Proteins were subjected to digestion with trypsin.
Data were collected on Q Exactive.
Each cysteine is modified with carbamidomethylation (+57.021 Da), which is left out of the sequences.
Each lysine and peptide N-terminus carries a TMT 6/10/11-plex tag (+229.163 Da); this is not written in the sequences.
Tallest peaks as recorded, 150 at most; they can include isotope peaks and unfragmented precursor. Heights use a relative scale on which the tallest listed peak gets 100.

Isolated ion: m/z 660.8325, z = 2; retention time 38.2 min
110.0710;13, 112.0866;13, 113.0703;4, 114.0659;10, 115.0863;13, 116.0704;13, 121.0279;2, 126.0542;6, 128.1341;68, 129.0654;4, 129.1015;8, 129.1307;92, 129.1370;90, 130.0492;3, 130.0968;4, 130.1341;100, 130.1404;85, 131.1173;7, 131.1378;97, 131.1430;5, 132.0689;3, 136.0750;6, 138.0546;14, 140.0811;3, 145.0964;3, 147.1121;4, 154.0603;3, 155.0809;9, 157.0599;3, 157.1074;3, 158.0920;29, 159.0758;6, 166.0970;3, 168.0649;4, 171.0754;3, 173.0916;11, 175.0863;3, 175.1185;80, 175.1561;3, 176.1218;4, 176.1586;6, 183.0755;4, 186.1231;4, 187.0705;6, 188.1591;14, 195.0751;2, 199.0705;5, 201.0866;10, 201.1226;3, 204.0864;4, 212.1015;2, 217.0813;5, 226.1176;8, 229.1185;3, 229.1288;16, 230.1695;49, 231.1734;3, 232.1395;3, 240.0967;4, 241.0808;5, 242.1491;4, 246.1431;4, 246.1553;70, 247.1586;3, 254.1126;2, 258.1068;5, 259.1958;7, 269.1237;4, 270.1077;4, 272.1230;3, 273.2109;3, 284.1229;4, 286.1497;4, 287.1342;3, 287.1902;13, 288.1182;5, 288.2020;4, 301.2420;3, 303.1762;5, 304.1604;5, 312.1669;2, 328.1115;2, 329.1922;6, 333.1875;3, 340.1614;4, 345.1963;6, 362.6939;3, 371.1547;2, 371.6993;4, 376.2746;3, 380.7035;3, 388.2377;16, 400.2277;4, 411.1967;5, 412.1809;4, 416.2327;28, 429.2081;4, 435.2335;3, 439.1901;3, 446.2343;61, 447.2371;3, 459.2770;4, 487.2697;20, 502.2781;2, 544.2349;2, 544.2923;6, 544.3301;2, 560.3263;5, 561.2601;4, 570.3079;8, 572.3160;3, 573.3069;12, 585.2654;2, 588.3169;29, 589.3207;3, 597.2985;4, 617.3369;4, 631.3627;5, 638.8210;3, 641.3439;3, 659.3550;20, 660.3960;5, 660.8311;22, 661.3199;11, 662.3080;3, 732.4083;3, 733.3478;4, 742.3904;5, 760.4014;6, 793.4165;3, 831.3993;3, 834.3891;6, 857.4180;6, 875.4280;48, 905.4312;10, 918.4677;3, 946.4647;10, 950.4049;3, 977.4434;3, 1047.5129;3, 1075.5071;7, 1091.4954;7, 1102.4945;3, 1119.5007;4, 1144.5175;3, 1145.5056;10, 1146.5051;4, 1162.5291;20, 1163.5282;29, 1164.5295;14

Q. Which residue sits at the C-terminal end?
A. It is arginine (R).

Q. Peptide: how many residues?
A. 11 amino acid residues.

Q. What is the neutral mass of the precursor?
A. Taking the proton mass 1.00728 off the m/z and then multiplying by 2 gives 1319.650 Da.

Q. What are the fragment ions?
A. 175.1185 = y1 +R | 246.1553 = y2 +A | 446.2343 = y4 +AE | 561.2601 = y5 +D | 733.3478 = y7 +AT | 834.3891 = y8 +T | 905.4312 = y9 +A | 287.1902 = b1 +G | 416.2327 = b2 +E | 487.2697 = b3 +A | 588.3169 = b4 +T | 760.4014 = b6 +AT | 875.4280 = b7 +D | 946.4647 = b8 +A | 1075.5071 = b9 +E | 157.1074 = y1-H2O | 158.0920 = y1-NH3 | 229.1288 = y2-NH3 | 429.2081 = y4-NH3 | 544.2349 = y5-NH3 | 570.3079 = b4-H2O | 641.3439 = b5-H2O | 742.3904 = b6-H2O | 857.4180 = b7-H2O | 259.1958 = a1 | 388.2377 = a2 | 459.2770 = a3 | 560.3263 = a4 | 732.4083 = a6 | 918.4677 = a8 | 1047.5129 = a9 | 660.8311 = precursor(2+) | 145.0964 = int(AT-CO) | 155.0809 = int(AT-H2O) | 159.0758 = int(DA-CO) | 173.0916 = int(AT) | 183.0755 = int(EA-H2O) | 187.0705 = int(DA) | 199.0705 = int(TD-H2O) | 201.0866 = int(EA) | 217.0813 = int(TD) | 254.1126 = int(AEA-H2O) | 270.1077 = int(ATD-H2O) | 272.1230 = int(AEA) | 288.1182 = int(ATD) | 112.0866 = Imm-R-NH3 | 230.1695 = tag ion | 128.1341 = reporter ion | 129.1307 = reporter ion | 129.1370 = reporter ion | 130.1341 = reporter ion | 130.1404 = reporter ion | 131.1378 = reporter ion | 131.1430 = reporter ion | 176.1218 = y1 iso1 | 231.1734 = tag ion iso1 | 247.1586 = y2 iso1 | 447.2371 = y4 iso1 | 589.3207 = b4 iso1

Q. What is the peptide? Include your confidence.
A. GEATATDAEAR
Conf.: almost certain, 99%

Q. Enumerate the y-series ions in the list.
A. y1, y2, y4, y5, y7, y8 and y9.